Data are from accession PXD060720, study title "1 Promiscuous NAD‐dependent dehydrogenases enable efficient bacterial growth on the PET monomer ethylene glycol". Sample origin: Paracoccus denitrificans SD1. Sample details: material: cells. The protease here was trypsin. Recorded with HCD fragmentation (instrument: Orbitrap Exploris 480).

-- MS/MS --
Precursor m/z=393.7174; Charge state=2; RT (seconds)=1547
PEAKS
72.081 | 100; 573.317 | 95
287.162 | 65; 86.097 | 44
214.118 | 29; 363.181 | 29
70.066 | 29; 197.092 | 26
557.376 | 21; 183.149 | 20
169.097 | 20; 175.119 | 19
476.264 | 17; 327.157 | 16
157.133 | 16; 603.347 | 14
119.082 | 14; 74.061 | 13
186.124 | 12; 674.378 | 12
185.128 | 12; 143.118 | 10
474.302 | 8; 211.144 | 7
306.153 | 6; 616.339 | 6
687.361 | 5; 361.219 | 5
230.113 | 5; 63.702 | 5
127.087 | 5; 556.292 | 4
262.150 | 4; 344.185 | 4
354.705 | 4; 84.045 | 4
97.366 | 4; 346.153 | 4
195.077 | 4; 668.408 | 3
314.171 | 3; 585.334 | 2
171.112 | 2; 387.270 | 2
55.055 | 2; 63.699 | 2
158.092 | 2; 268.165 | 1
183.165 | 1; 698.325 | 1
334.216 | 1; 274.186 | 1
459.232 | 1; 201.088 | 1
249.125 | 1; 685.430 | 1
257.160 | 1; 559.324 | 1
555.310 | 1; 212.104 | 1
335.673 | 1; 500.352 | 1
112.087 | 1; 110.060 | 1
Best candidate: VNPIGMR - confident
Modified residues: none | Chemical formula: C33H59N11O9S | Monoisotopic mass: 785.4218 Da | Bonds covered: 5 of 6 | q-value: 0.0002 | Protein match: Small ribosomal subunit protein uS3 (rpsC, A1B033) | Protein's organism: Paracoccus denitrificans | Precursor neutral mass: 785.420 Da
Peak assignments: 175.119 = y1, 363.181 = y3, 476.264 = y4, 573.317 = y5, 287.162 = y5^2, 687.361 = y6, 344.185 = y6^2, 214.118 = b2, 158.092 = y1-17, 346.153 = y3-17, 556.292 = y5-17, 335.673 = y6-17^2, 197.092 = b2-17, 186.124 = a2, 143.118 = internal-IG-28, 171.112 = internal-IG, 183.149 = internal-PI-28, 211.144 = internal-PI, 212.104 = internal-NP, 268.165 = internal-PIG, 70.066 = immonium P, 72.081 = immonium V, 86.097 = immonium L/I, 112.087 = immonium R-17